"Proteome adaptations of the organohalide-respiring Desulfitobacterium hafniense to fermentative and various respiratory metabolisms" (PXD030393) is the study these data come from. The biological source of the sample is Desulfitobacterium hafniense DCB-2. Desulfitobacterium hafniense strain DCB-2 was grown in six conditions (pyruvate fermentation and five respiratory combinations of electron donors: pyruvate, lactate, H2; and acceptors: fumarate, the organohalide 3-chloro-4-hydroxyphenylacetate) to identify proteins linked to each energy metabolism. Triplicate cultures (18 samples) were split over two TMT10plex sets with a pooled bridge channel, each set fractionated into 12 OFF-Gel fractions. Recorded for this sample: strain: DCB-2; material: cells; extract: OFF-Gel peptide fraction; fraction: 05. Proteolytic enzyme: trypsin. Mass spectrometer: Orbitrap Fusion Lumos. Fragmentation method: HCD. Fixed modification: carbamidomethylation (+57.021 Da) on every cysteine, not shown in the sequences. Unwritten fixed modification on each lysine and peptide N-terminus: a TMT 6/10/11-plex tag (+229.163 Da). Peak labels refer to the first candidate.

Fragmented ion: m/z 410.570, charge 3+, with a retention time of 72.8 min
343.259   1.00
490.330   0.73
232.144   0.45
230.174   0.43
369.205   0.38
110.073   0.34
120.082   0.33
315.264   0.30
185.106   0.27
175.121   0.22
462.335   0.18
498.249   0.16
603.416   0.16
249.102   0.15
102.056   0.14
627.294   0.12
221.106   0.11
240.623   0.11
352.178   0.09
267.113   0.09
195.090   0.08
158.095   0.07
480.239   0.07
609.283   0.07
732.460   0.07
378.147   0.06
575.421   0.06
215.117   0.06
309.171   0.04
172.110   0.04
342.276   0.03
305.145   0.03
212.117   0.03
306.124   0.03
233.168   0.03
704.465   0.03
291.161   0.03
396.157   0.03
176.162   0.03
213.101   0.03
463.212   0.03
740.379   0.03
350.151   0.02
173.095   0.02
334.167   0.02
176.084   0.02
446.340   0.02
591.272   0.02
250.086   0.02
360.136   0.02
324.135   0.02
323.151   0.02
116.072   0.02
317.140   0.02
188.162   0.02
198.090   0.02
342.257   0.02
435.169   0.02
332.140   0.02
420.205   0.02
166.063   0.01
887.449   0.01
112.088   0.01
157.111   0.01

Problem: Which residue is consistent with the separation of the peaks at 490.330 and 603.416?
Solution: The peaks are 113.086 apart, matching leucine or isoleucine (L/I) with residue mass 113.084.

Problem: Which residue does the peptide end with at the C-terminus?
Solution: Arginine [R].

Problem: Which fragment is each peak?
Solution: 175.12 (y1 +R), 232.14 (y2 +G), 369.21 (y3 +H), 185.11 (y3^2), 498.25 (y4 +E), 627.29 (y5 +E), 740.38 (y6 +L), 887.45 (y7 +F), 343.26 (b1 +L), 490.33 (b2 +F), 603.42 (b3 +L), 732.46 (b4 +E), 157.11 (y1-18), 158.10 (y1-17), 215.12 (y2-17), 352.18 (y3-17), 480.24 (y4-18), 240.62 (y4-18^2), 609.28 (y5-18), 305.15 (y5-18^2), 315.26 (a1), 462.34 (a2), 575.42 (a3), 704.47 (a4), 195.09 (int(HG)), 249.10 (int(EH-18)), 267.11 (int(EH)), 306.12 (int(EHG-18)), 324.14 (int(EHG)), 378.15 (int(EEH-18)), 396.16 (int(EEH)), 102.06 (E immonium), 110.07 (H immonium), 112.09 (R-17 immonium), 120.08 (F immonium), 230.17 (cleaved tag)

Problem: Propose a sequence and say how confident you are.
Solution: LFLEEHGR - 99%

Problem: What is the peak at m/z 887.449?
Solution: Identity of m/z 887.449: y7 - the last 7 residues (FLEEHGR), charge 1+.